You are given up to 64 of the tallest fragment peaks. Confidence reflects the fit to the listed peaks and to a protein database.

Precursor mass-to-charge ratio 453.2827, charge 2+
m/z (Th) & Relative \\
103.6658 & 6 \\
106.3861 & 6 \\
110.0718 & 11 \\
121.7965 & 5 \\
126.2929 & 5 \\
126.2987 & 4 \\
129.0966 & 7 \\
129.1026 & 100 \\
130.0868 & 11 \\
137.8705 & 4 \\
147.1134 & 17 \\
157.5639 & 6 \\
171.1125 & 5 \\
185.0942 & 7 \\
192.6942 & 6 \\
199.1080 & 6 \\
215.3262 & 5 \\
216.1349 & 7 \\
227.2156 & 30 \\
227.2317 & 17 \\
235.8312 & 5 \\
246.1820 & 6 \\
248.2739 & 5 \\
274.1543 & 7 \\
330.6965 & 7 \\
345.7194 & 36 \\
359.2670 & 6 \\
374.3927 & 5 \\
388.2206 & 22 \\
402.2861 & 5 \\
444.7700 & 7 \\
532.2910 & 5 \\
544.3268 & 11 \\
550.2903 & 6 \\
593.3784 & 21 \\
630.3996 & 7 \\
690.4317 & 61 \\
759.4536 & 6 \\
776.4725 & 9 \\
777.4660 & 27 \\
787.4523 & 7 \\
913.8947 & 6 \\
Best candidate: KSPPHLVK [high, 99%]
Mods: none; Precursor error: +1.6 ppm; Intensity explained: 66%; Backbone bonds with an ion: 6 of 7; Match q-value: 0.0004; Protein match: Polypeptide N-acetylgalactosaminyltransferase (galnt2, A0A8M3B826); Position in protein: 150-157; Residues whose order the peaks leave open: P4-H5
Peak labels:
- y1-H2O, 129.1026
- y6, 690.4317
- y6^2+, 345.7194
- y7, 777.4660
- y5, 593.3784
- y1, 147.1134
- int PPHLV, 544.3268
- imm. H, 110.0718
- y1-NH3, 130.0868
- prec-NH3^2+, 444.7700
- int SP, 185.0942
- b5^2+, 274.1543
- b6^2+, 330.6965
- b2, 216.1349
- y2, 246.1820
- y3, 359.2670
- b7, 759.4536
- b2-NH3, 199.1080

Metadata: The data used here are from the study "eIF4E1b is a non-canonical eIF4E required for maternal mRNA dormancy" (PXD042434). The sample is from Danio rerio. For digestion, trypsin was used. The data were collected using HCD fragmentation.